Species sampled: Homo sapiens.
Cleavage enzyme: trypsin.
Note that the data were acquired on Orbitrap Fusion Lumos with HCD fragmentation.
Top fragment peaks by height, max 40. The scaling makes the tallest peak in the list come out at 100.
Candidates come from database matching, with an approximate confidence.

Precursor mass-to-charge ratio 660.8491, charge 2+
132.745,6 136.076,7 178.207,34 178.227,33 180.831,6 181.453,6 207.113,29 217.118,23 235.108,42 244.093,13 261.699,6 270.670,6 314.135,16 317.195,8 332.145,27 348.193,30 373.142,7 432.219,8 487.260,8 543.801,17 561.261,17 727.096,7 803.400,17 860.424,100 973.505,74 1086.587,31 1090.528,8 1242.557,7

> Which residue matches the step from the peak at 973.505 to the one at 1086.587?
Observed 113.082, residue mass 113.084, matched to leucine or isoleucine (L/I).

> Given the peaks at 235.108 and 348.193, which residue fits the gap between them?
The peaks are 113.085 apart, matching leucine or isoleucine (L/I) with residue mass 113.084.

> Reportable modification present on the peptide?
Reportable modification: yes; a diglycine remnant of ubiquitin on K6.

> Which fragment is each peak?
imm. Y 136.076 | a2 207.113 | b2 235.108 | y3 317.195 | b3 348.193 | y4 432.219 | y8²⁺ 487.260 | y9²⁺ 543.801 | y5 561.261 | y6 803.400 | y7 860.424 | y8 973.505 | y9 1086.587

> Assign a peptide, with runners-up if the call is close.
1. AYLLGK(gg)EDAAR | almost certain, 99%